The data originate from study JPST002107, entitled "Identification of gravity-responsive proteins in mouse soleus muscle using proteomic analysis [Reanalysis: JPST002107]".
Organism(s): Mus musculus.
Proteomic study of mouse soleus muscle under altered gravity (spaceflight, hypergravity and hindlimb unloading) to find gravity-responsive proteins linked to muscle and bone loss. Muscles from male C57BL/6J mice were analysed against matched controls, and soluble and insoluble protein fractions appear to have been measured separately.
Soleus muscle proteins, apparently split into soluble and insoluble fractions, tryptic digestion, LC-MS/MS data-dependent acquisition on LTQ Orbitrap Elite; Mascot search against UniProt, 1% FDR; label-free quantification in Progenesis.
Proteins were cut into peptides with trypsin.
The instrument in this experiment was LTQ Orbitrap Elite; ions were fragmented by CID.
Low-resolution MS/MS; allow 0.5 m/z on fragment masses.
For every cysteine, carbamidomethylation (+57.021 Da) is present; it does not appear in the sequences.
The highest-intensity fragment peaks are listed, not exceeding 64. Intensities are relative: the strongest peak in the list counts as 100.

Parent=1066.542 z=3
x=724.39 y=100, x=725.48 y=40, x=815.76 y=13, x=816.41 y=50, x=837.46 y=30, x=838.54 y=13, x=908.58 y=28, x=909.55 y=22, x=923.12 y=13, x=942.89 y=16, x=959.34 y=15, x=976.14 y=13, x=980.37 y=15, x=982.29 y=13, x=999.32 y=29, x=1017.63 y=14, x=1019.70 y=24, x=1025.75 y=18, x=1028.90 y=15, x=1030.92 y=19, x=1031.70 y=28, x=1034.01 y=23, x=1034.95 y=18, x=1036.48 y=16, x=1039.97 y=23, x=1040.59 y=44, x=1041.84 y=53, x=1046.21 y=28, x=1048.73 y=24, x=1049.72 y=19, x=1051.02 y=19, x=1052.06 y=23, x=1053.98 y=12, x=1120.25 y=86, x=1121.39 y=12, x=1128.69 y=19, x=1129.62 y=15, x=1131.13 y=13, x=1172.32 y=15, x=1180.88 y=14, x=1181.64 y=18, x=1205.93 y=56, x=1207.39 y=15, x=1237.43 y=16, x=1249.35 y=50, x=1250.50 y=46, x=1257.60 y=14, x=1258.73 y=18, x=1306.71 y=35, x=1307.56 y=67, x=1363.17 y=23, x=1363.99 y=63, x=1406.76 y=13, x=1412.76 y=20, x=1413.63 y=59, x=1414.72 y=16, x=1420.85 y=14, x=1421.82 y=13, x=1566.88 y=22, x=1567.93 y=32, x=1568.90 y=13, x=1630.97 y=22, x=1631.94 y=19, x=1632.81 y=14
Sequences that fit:
1. TTGIVLDSGDGVTHN(deam)VPIYEGYALPHAIMR (prob. 55%)
2. TTGIVLDSGDGVTHNVPIYEGYALPHAIMR with an M+1 precursor (prob. 30%)
3. something unlisted (prob. 15%)
Neutral mass: 3196.604 Da
Peaks accounted for, taking the likeliest candidate: y(6) = 724.39; y(6) isotope = 725.48; y(7) = 837.46; y(7) isotope = 838.54; y(8) = 908.58; y(16)^2 = 923.12; b(10) = 959.34; y(27)^3 = 980.37; y(18)^2 = 1041.84; y(20)^2 = 1120.25; y(10) = 1128.69; y(10) isotope = 1129.62; b(23)-H2O^2 = 1172.32; y(22)^2 = 1205.93; y(23)^2 = 1249.35; y(11) = 1257.60; y(24)^2 = 1307.56; y(25)^2 = 1363.99; y(26)^2 = 1413.63; y(12) = 1420.85; y(12) isotope = 1421.82; b(16) = 1567.93; b(16) isotope = 1568.90; y(14) = 1630.97; y(14) isotope = 1631.94